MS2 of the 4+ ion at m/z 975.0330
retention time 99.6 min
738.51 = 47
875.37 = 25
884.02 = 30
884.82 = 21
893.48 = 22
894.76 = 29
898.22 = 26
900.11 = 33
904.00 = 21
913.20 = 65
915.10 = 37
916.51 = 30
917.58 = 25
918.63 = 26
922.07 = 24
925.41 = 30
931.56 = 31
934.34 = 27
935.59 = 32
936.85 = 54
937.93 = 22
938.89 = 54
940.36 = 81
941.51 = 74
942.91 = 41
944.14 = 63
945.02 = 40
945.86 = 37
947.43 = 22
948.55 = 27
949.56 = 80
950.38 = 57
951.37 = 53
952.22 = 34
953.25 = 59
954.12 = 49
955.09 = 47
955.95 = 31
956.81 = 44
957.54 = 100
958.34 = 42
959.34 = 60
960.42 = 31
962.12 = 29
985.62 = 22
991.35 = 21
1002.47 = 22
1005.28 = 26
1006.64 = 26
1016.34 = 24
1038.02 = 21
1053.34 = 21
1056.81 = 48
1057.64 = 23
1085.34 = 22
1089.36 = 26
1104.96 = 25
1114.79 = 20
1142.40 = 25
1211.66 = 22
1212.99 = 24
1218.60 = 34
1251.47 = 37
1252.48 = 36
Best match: (+57.02)-KASHIQLDSLPEVPLLVDVPC(+57.02)LSAQLDDSILNIVK
Match confidence: outside chance, 25%
Alternative assignments: KASH(+57.02)IQLDSLPEVPLLVDVPC(+57.02)LSAQLDDSILNIVK, outside chance, 5%
These differ only in where the modification sits.
Precursor neutral mass: 3896.103 Da
Identified fragments (first sequence): y(16)++ at 893.48, y(17)++ at 942.91, y(22)++ at 1211.66, b(13)++ at 738.51, b(16)++ at 900.11, b(17)++ at 949.56, b(19)++ at 1056.81

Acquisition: Digested with trypsin. Note that fragmentation was by CID. The fragment scans are low resolution (about ±0.5 m/z).